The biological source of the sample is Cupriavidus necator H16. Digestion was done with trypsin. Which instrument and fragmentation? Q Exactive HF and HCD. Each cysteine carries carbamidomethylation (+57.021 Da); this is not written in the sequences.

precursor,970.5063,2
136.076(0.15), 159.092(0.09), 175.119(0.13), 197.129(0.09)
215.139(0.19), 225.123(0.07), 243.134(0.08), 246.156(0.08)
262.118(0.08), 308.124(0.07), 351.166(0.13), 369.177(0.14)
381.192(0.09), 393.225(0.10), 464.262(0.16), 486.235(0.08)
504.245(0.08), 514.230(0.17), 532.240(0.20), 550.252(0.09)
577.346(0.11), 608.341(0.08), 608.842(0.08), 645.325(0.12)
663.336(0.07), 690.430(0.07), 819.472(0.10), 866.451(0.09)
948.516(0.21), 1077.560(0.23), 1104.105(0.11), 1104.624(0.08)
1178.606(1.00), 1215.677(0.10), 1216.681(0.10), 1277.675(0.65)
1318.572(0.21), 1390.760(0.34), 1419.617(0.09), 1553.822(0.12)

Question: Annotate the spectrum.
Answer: 1178.61 y10+, 1277.68 y11+, 1390.76 y12+, 1077.56 y9+, 948.52 y8+, 532.24 b5-H2O+, 215.14 a2+, 464.26 y4+, 136.08 imm Y, 369.18 b4-H2O+, 175.12 y1+, 645.33 b6-H2O+, 1553.82 y13+, 577.35 y5+, 819.47 y7+, 393.23 y3+, 550.25 b5+, 246.16 y2+, 243.13 b2+, 690.43 y6+, 225.12 b2-H2O+, 663.34 b6+, 308.12 internal GSY

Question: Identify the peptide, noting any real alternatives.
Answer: ELGSYLVTEEEILAFAR
Confidence: confident

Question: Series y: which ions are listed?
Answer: y1, y2, y3, y4, y5, y6, y7, y8, y9, y10, y11, y12 and y13.